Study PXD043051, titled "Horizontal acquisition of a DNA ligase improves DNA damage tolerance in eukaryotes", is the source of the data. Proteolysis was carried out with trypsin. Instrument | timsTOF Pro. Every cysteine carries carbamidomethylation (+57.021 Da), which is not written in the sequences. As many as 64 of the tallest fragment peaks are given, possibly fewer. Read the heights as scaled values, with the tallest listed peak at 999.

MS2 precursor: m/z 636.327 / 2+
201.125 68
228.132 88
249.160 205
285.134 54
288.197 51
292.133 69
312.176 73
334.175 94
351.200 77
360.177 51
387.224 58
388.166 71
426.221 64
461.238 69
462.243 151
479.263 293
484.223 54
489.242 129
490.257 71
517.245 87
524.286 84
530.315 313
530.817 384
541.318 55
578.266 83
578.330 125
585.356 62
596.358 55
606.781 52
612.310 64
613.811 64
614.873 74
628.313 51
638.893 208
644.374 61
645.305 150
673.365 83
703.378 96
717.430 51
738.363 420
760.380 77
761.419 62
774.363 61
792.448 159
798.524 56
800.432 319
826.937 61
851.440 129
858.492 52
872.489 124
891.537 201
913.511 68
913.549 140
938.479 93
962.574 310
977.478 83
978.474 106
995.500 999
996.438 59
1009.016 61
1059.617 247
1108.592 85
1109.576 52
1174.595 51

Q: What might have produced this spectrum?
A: YLGSICVQFGK (99%)

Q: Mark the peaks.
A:
a2: 249.160
b3: 334.175
y3: 351.200
int. CVQ: 388.166
y7^2: 426.221
y4-NH3: 462.243
y4: 479.263
y9-H2O^2: 489.242
y5: 578.330
y6: 738.363
y7: 851.440
y8: 938.479
y9-H2O: 977.478
y9-NH3: 978.474
y9: 995.500
y10: 1108.592

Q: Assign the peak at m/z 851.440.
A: That's y7 at m/z 851.440, in other words the last 7 residues (ICVQFGK), charge 1+.